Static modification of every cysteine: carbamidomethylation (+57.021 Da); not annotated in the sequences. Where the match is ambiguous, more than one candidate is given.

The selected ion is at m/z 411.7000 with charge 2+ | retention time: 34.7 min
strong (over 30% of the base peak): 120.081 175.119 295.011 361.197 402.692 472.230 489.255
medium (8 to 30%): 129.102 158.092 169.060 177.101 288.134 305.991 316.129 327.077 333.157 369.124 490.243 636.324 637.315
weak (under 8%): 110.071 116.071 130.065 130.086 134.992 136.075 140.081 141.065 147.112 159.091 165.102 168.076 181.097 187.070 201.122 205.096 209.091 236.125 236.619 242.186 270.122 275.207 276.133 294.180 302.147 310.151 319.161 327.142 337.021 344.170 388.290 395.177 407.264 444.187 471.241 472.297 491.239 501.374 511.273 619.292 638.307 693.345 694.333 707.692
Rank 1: Q[Deamidated]GFQWR
Certainty: 95%
Could also be: nothing close
Theoretical neutral mass: 821.3820 Da
Precursor error: +4.1 ppm
Share of listed intensity explained: 61%
Backbone bonds with an ion: 5 of 5
Source protein: Cyclin-dependent kinase 15 (CDK15, Q96Q40)
Location: 87-92
Organism: Homo sapiens
Observed mass: 821.385 Da
Order not fixed by the main ion series: none
Fragment matches:
- 120.08: imm. F
- 158.09: y(1)-NH3
- 159.09: imm. W
- 169.06: b(2)-H2O
- 175.12: y(1)
- 177.10: GF-CO internal
- 187.07: b(2)
- 205.10: GF internal
- 276.13: FQ internal
- 310.15: y(4)-NH3^2
- 316.13: b(3)-H2O
- 333.16: GFQ internal
- 344.17: y(2)-NH3
- 361.20: y(2)
- 402.69: precursor-H2O^2
- 444.19: b(4)-H2O
- 472.23: y(3)-NH3
- 489.26: y(3)
- 619.29: y(4)-NH3
- 636.32: y(4)
- 693.35: y(5)

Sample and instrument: Source species: Homo sapiens. Digestion was done with trypsin. The fragments were produced by HCD.